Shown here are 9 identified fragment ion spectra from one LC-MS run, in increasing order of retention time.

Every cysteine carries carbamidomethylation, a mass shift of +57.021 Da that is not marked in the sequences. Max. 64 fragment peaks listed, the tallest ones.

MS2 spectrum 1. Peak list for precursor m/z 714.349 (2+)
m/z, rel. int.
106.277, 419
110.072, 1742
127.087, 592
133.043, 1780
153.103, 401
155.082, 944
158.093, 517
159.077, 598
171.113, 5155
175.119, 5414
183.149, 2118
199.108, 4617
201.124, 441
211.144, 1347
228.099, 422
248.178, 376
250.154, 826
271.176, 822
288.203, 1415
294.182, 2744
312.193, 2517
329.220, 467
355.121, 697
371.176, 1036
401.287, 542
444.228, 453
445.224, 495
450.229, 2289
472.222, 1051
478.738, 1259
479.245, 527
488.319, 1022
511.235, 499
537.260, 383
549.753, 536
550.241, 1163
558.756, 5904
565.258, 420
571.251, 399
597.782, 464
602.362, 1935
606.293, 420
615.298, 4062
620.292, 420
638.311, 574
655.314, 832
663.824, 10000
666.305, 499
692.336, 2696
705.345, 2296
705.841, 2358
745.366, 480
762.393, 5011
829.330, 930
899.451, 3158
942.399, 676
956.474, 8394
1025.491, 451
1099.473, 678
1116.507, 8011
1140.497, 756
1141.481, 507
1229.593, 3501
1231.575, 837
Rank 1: TPLCGHCNSIIR [confident]
Molecular formula: C58H98N20O18S2 | Bonds covered: 11 of 11 | Stretches of unproven order: none
Identified fragments:
y1	175.119
y2	288.203
y3	401.287
y4	488.319
y5	602.362
y6	762.393
y7	899.451
y7(2+)	450.229
y8	956.474
y8(2+)	478.738
y9	1116.507
y9(2+)	558.756
y10	1229.593
y10(2+)	615.298
y11(2+)	663.824
b2	199.108
b3	312.193
b4	472.222
b6	666.305
b10	1140.497
y1-17	158.093
y2-17	271.176
y6-17	745.366
y9-17	1099.473
y9-18(2+)	549.753
y9-17(2+)	550.241
y10-18(2+)	606.293
y11-17(2+)	655.314
b3-18	294.182
b5-18	511.235
a2	171.113
a4	444.228
a6	638.311
parent-18(2+)	705.345
parent-17(2+)	705.841
int PL-28	183.149
int SI	201.124
int PL	211.144
int CGH	355.121
int PLC	371.176
int PLCGH	565.258
immonium H	110.072
immonium C(cam)	133.043

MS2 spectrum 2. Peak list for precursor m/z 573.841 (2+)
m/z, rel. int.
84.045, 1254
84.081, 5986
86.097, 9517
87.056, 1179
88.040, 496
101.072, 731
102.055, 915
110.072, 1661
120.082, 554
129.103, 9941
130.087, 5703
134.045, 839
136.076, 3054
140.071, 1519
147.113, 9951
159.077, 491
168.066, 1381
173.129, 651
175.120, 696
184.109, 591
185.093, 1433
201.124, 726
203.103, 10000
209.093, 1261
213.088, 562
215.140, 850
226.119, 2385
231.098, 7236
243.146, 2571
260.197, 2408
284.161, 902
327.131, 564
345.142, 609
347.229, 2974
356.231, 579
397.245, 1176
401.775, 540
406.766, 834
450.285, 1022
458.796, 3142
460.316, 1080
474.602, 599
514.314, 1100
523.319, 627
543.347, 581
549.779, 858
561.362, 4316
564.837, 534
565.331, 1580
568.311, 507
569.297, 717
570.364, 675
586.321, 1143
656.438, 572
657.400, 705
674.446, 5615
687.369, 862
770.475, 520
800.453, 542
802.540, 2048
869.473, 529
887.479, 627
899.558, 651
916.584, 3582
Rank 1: TENKLTLSIK [confident]
Molecular formula: C50H91N13O17 | Bonds covered: 9 of 9 | Stretches of unproven order: none
Identified fragments:
y1	147.113
y2	260.197
y3	347.229
y4	460.316
y5	561.362
y6	674.446
y7	802.540
y7(2+)	401.775
y8	916.584
y8(2+)	458.796
y9(2+)	523.319
b2	231.098
b3	345.142
b5	586.321
b6	687.369
b7	800.453
b8	887.479
y1-18	129.103
y1-17	130.087
y5-18	543.347
y6-18	656.438
y8-17	899.558
y8-17(2+)	450.285
y9-18(2+)	514.314
b2-18	213.088
b3-18	327.131
b5-18	568.311
b5-17	569.297
b8-18	869.473
a2	203.103
parent-18(2+)	564.837
parent-17(2+)	565.331
int LS-28	173.129
int LS	201.124
int LT	215.140
int NK	243.146
int NKL	356.231
immonium E-18	84.045
immonium K-17	84.081
immonium L/I	86.097
immonium N	87.056
immonium E	102.055

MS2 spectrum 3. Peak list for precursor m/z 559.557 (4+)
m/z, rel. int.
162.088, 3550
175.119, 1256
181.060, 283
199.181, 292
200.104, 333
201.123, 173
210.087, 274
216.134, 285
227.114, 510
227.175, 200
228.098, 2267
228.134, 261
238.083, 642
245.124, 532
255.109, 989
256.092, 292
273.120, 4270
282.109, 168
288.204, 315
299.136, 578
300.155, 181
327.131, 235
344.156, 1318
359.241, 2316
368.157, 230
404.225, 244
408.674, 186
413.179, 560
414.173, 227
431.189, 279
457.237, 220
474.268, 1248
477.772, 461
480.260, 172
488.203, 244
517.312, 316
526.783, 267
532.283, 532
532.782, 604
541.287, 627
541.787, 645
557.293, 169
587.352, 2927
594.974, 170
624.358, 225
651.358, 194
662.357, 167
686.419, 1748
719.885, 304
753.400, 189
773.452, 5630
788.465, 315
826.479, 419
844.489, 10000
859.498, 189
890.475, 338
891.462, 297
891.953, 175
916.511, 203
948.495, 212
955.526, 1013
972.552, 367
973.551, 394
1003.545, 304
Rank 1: VQLLDEVHGLALGHEAHLQR [fairly confident]
Molecular formula: C98H159N31O29 | Bonds covered: 7 of 19 | Stretches of unproven order: V1-Q2, D5-V7, G9-H14, A16-Q19
Identified fragments:
y1	175.119
y5	624.358
y6	753.400
y12(2+)	651.358
y13(2+)	719.885
y13(3+)	480.260
y16(2+)	891.462
b2	228.134
y10-18(2+)	557.293

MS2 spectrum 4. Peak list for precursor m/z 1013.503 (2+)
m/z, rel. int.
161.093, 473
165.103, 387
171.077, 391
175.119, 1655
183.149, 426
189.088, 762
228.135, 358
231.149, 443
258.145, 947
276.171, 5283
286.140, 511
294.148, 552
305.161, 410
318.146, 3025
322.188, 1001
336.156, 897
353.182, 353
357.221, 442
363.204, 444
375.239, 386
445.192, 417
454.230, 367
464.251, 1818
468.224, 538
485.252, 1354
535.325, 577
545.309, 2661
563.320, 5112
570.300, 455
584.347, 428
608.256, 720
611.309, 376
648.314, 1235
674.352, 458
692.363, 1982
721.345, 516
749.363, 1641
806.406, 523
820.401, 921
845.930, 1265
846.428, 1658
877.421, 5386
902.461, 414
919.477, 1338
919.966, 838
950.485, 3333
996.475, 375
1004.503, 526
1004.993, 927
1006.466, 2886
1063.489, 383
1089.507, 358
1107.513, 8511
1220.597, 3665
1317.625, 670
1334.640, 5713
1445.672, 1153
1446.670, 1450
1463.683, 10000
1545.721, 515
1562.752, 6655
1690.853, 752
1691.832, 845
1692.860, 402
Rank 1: TSFKVENLTEGATYYFR [confident]
Molecular formula: C93H136N22O29 | Bonds covered: 15 of 16 | Stretches of unproven order: T1-S2
Identified fragments:
y1	175.119
y2	322.188
y3	485.252
y4	648.314
y5	749.363
y6	820.401
y7	877.421
y8	1006.466
y9	1107.513
y10	1220.597
y11	1334.640
y12	1463.683
y13	1562.752
y14	1690.853
y14(2+)	845.930
b2	189.088
b3	336.156
b4	464.251
b5	563.320
b6	692.363
b7	806.406
y2-17	305.161
y3-17	468.224
y9-18	1089.507
y11-17	1317.625
y12-18	1445.672
y13-17	1545.721
b2-18	171.077
b3-18	318.146
b5-18	545.309
b6-18	674.352
b8-17	902.461
a2	161.093
a5	535.325
parent-18(2+)	1004.503
parent-17(2+)	1004.993
int NL	228.135
int FK	276.171
int SFK	363.204
int FKV	375.239
y14(2+) isotope	846.428
y12-18 isotope	1446.670

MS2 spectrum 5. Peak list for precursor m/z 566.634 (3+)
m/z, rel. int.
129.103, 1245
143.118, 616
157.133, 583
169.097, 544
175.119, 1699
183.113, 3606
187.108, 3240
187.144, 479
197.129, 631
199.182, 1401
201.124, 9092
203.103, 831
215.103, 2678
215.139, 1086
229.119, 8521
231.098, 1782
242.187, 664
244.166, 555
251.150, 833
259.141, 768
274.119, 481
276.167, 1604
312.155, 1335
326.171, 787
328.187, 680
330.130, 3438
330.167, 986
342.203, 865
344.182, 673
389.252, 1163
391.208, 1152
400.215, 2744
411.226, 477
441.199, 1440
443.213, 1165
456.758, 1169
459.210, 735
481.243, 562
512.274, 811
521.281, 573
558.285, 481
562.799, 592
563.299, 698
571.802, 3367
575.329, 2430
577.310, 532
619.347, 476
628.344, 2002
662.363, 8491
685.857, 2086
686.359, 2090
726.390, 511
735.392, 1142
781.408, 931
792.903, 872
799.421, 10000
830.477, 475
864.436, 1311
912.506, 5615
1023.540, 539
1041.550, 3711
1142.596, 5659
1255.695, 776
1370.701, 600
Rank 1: LDVDITELHSWITR [confident]
Molecular formula: C76H120N20O24 | Bonds covered: 13 of 13 | Stretches of unproven order: none
Identified fragments:
y1	175.119
y2	276.167
y3	389.252
y4	575.329
y5	662.363
y6	799.421
y6(2+)	400.215
y7	912.506
y7(2+)	456.758
y8	1041.550
y8(2+)	521.281
y9	1142.596
y9(2+)	571.802
y10(2+)	628.344
y11	1370.701
y11(2+)	685.857
y12(2+)	735.392
y13(2+)	792.903
b2	229.119
b3	328.187
b4	443.213
y2-17	259.141
y6-18	781.408
y6-18(2+)	391.208
y8-18	1023.540
y8-18(2+)	512.274
y9-18(2+)	562.799
y12-18(2+)	726.390
a2	201.124
int DV-28	187.108
int IT-28	187.144
int IT-18	197.129
int TE-28	203.103
int DV	215.103
int IT	215.139
int TE	231.098
int LH	251.150
int SW	274.119
int DIT-18	312.155
int ITE-18	326.171
int DVD	330.130
int DIT	330.167
int ITE	344.182
int DITE	459.210
int TELH	481.243
y9-18(2+) isotope	563.299
y11(2+) isotope	686.359

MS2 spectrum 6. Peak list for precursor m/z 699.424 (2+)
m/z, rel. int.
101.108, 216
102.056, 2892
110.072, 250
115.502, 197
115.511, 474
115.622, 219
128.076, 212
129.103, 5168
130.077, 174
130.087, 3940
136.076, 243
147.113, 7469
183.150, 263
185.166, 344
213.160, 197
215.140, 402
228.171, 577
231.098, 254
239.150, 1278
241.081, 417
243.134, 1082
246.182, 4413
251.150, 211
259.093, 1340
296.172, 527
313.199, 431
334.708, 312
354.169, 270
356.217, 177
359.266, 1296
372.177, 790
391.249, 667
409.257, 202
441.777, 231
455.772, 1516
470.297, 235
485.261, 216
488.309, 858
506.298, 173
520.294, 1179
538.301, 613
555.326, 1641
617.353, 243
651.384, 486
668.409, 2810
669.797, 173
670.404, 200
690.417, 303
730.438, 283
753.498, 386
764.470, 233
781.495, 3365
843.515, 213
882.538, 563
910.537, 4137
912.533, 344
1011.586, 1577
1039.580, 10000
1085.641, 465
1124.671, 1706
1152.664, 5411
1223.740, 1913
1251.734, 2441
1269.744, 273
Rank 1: TKPTKPKEELVK [fairly confident]
Molecular formula: C63H112N16O19 | Bonds covered: 5 of 11 | Species: Sus scrofa | Stretches of unproven order: T1-K7
Identified fragments:
y1	147.113
y2	246.182
y3	359.266
y4	488.309
y5	617.353
b7	781.495
b7(2+)	391.249
b8	910.537
b8(2+)	455.772
b9	1039.580
b9(2+)	520.294
b10	1152.664
b11	1251.734
y1-18	129.103
y1-17	130.087
y2-18	228.171
y4-18	470.297
b7-17	764.470
a7	753.498
a8	882.538
a9	1011.586
a10	1124.671
a11	1223.740
parent-18(2+)	690.417
int LV-28	185.166
int LV	213.160
int EL-28	215.140
int EE-28	231.098
int EE-18	241.081
int EL	243.134
int EE	259.093
int EEL-18	354.169
int EEL	372.177
immonium K	101.108
immonium E	102.056

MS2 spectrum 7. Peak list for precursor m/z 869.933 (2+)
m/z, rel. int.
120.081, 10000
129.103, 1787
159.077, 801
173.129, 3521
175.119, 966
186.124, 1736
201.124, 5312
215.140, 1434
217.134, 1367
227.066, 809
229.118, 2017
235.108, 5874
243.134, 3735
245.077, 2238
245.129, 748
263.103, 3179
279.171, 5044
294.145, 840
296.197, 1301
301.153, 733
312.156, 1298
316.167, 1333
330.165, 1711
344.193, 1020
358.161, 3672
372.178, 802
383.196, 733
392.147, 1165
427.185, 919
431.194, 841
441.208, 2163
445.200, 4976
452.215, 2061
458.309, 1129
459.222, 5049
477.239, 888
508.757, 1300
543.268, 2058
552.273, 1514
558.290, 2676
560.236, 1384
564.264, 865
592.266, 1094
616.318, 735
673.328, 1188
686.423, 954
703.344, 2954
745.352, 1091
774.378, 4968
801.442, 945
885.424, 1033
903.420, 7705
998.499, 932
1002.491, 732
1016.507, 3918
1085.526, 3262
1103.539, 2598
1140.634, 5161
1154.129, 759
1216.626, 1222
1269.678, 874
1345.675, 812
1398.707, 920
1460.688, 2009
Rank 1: ASGKDPFAELSLEDFL [confident]
Molecular formula: C79H119N17O27 | Bonds covered: 11 of 15 | Species: Sus scrofa | Stretches of unproven order: A1-S2, G3-K4, P6-F7, F15-L16
Identified fragments:
y2	279.171
b2	159.077
b4	344.193
b5	459.222
b7	703.344
b8	774.378
b9	903.420
b9(2+)	452.215
b10	1016.507
b10(2+)	508.757
b11	1103.539
b11(2+)	552.273
b12	1216.626
b13	1345.675
b14	1460.688
b5-18	441.208
b10-18	998.499
b11-18	1085.526
b11-18(2+)	543.268
int LS-28	173.129
int GK	186.124
int LS	201.124
int EL-28	215.140
int PF-28	217.134
int ED-18	227.066
int DF-28	235.108
int EL	243.134
int ED	245.077
int PF	245.129
int DF	263.103
int GKD	301.153
int ELS-18	312.156
int PFA	316.167
int ELS	330.165
int LED	358.161
int EDF	392.147
int DPFA	431.194
int PFAEL	558.290
immonium F	120.081

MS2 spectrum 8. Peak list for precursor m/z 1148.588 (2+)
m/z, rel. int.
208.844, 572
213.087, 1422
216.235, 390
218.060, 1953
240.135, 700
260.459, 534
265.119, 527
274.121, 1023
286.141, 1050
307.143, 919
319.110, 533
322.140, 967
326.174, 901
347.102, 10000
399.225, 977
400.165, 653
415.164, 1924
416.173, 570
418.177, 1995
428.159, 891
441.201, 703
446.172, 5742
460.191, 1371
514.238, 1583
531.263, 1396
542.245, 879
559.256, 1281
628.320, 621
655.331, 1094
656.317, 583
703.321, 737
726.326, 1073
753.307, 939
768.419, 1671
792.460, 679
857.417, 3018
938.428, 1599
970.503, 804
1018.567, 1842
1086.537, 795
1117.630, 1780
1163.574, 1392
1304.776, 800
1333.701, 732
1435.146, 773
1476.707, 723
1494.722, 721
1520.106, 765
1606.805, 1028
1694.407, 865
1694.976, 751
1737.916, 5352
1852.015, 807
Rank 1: CGEVLPDIDTLLIHVTDCII [fairly confident]
Molecular formula: C100H166N24O33S2 | Bonds covered: 6 of 19 | Stretches of unproven order: C1-G2, P6-L12, H14-I20
Identified fragments:
y7	857.417
y8	970.503
y15	1737.916
b2	218.060
b3	347.102
b4	446.172
b5	559.256
b4-18	428.159
a3	319.110
a4	418.177
a5	531.263
int PD	213.087
int CI	274.121
int GEV	286.141
int LPD	326.174
int GEVL	399.225
int PDID	441.201
int PDIDT	542.245
int PDIDTL	655.331

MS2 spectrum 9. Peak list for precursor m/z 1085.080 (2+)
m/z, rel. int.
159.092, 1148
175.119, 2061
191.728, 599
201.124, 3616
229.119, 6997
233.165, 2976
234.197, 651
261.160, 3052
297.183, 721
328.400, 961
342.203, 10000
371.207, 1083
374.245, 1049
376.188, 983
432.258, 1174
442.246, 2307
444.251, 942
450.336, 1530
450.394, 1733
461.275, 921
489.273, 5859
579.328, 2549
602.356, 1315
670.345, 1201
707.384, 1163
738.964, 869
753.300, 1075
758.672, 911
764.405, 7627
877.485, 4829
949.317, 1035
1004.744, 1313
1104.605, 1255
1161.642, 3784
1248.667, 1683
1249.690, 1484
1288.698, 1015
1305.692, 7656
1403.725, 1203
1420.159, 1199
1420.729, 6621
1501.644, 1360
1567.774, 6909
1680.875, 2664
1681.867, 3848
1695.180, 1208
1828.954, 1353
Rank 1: DILFLFDGSGNLLGQFSAVR [fairly confident]
Molecular formula: C100H153N25O29 | Bonds covered: 15 of 19 | Stretches of unproven order: D1-I2, N11-L12, S17-V19
Identified fragments:
y1	175.119
y4	432.258
y5	579.328
y6	707.384
y7	764.405
y8	877.485
y10	1104.605
y11	1161.642
y12	1248.667
y13	1305.692
y14	1420.729
y15	1567.774
y16	1680.875
b2	229.119
b3	342.203
b4	489.273
b5	602.356
a2	201.124
a4	461.275
int LF-28	233.165
int LF	261.160
int ILF	374.245
int LFD	376.188
y16 isotope	1681.867

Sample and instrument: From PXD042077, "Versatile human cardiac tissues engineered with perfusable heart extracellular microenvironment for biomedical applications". The sample derives from Sus scrofa domesticus. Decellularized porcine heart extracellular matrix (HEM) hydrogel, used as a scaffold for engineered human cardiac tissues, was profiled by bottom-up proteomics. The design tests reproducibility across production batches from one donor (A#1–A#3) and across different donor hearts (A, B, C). Recorded for this sample: material: decellularized heart extracellular matrix hydrogel. Proteins were digested with trypsin. Setup: Q Exactive HF, HCD.